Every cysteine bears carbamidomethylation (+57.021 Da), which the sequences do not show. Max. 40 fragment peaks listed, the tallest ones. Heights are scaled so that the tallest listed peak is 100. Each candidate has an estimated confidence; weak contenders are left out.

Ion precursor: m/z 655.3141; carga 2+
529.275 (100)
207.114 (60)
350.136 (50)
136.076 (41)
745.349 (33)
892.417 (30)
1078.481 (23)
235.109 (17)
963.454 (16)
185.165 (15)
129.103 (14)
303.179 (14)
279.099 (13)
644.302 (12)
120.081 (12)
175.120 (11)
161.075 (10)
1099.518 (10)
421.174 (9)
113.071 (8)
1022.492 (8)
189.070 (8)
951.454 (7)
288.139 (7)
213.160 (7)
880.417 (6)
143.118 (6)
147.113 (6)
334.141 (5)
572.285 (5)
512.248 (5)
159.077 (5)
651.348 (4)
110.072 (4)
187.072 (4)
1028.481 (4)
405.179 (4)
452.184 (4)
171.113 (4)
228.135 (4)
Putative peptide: GMVAANDGNFSVK - fairly confident
Modified residues: none; Formula: C55H88N16O19S; Theoretical neutral mass: 1308.6132 Da; Precursor mass error: +0.3 ppm; Matched intensity: 14%; Cleavages seen: 6 of 12; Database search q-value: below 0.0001; Observed mass: 1308.614 Da; Residues whose order the peaks leave open: G1-M2, N6-D7, G8-V12
Peaks accounted for: 120.081 is immonium F, 129.103 is y1-H2O, 147.113 is y1, 161.075 is a2, 189.070 is b2, 288.139 is b3, 651.348 is y6, 880.417 is y8, 951.454 is y9, 1022.492 is y10

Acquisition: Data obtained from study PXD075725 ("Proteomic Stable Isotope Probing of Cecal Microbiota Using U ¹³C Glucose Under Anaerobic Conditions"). Sample conditions: organism: mouse cecal microbiota; treatment: 100% U-13C glucose labelling; medium: deoxygenated M9 medium with 0.3 g/L sodium thioglycolate; setting: anaerobic incubation. The protease here was trypsin. Run on Orbitrap Fusion Lumos, fragmented with HCD.